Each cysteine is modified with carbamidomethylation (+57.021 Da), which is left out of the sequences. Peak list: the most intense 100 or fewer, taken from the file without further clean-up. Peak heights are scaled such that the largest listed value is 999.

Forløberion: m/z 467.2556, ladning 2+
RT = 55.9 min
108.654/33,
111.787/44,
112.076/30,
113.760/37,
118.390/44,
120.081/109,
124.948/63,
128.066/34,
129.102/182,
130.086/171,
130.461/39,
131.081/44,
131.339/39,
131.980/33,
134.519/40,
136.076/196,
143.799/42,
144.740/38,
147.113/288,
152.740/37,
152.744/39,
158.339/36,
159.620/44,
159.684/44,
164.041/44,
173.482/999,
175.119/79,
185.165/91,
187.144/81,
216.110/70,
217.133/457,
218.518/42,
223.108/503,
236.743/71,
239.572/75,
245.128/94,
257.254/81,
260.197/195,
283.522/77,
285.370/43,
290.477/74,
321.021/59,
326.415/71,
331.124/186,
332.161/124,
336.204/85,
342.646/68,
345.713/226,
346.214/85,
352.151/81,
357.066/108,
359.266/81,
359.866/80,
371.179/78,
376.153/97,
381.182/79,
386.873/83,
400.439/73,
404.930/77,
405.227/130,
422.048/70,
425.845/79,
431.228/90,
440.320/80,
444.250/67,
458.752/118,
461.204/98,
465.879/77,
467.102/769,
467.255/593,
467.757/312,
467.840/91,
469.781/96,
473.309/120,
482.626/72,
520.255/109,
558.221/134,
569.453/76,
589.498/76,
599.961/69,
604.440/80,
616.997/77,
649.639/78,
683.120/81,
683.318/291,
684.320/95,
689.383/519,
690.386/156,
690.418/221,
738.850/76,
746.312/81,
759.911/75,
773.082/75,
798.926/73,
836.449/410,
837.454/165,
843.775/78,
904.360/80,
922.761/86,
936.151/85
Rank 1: PFSENLVK - 98%
PTMs: none
Formula: C43H68N10O13
Calculated mass: 932.4967 Da
Share of listed intensity explained: 33%
Cleavages seen: 6 of 7
Source protein: ATP synthase gamma chain, chloroplastic (ATPC, P12113)
Observed mass: 932.497 Da
Order taken from the database: L6-V7
What each peak is:
120.081 imm. F
129.102 y1-H2O
130.086 y1-NH3
147.113 y1
217.133 a2
245.128 b2
331.124 internal SEN
332.161 b3
359.266 y3
461.204 b4
467.255 p^2+
467.757 p^2+ isotope
473.309 y4
558.221 b5-NH3
689.383 y6
690.386 y6 isotope
836.449 y7
837.454 y7 isotope

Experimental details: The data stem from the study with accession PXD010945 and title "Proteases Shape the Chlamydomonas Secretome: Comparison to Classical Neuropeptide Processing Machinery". Sample organism: Chlamydomonas reinhardtii. Sample details: material: soluble secretome of mating gametes; extract: SDS-PAGE gel slice, tryptic digest. Cleaved with trypsin. The peptide ions were fragmented by HCD; the mass spectrometer was Orbitrap Fusion.